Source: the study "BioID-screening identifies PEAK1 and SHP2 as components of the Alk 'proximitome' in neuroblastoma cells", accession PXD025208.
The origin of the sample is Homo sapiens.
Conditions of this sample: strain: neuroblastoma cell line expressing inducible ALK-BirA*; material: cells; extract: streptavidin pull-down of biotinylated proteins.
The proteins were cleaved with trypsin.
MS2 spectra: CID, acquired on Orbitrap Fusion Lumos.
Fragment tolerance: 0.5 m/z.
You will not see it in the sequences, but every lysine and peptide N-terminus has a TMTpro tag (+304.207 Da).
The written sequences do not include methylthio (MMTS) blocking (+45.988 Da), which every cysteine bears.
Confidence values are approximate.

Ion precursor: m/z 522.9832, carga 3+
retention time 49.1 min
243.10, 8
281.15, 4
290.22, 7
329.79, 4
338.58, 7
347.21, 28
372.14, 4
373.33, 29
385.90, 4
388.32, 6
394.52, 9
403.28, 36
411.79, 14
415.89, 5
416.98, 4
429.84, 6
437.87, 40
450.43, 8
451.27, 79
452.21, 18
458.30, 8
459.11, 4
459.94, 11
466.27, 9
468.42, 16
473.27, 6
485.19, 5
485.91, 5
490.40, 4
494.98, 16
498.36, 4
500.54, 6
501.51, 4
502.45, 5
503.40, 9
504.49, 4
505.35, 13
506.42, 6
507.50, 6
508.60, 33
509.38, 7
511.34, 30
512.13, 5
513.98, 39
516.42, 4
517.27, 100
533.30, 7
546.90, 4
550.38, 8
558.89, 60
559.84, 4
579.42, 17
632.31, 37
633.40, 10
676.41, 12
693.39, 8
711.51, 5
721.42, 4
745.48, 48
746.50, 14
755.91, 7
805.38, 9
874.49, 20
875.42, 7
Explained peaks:
347.21	y3++
373.33	b4++
411.79	y4++
437.87	b5++
451.27	y1
452.21	y1 M+1
468.42	y5++
494.98	b6++
505.35	a2
517.27	precursor-H2O+++
533.30	b2
558.89	b7++
579.42	y2
632.31	b3
633.40	b3 M+1
676.41	y3-NH3
693.39	y3
745.48	b4
746.50	b4 M+1
805.38	y4-NH3
874.49	b5
875.42	b5 M+1
Top hit: EVVLENQK
Estimated probability: 99%
Runners-up: -
Modified residues: only the fixed ones; Calculated mass: 1565.9274 Da; Matched intensity: 63%; Bonds covered: 6 of 7; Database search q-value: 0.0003; Protein: Paladin (PALD1, Q9ULE6); Residues: 390-397